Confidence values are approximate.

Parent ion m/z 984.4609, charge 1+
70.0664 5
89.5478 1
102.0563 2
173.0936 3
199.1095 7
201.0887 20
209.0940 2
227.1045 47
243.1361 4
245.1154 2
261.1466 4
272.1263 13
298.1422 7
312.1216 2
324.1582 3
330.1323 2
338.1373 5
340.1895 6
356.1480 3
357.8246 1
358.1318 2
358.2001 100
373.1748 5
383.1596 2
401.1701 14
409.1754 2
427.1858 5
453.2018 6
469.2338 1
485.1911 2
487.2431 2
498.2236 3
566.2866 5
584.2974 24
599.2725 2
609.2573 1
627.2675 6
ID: AEAEPEPEL
Estimated confidence: confident
Other possibilities: none
Chemical formula: C42H65N9O18 | Precursor error: +9.0 ppm | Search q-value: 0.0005
Assigned peaks:
358.2001,y3
227.1045,int(EP)
584.2974,y5
201.0887,b2
401.1701,b4
272.1263,b3
199.1095,int(EP-28)
298.1422,int(AEP)
453.2018,int(EPEP)
627.2675,b6
340.1895,y3-18
338.1373,int(EPE-18)
70.0664,imm(P)
566.2866,y5-18
427.1858,int(EAEP)
373.1748,a4
243.1361,y2-18
261.1466,y2
498.2236,b5
356.1480,int(EPE)
173.0936,a2
324.1582,int(PEP)
209.0940,int(EP-18)
330.1323,int(EAE)
102.0563,imm(E)
487.2431,y4
312.1216,int(EAE-18)
383.1596,b4-18
599.2725,a6
469.2338,y4-18
609.2573,b6-18

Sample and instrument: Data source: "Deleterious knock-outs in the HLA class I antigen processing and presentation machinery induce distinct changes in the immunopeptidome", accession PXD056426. The specimen is from Homo sapiens. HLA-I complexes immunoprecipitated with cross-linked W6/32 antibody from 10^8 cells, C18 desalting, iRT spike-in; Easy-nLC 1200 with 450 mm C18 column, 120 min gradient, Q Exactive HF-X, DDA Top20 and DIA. The sample: strain: HAP1; material: cultured cells; extract: HLA class I immunopeptides (W6/32 immunoprecipitation). The samples were not digested with a protease. The spectra were recorded with HCD fragmentation.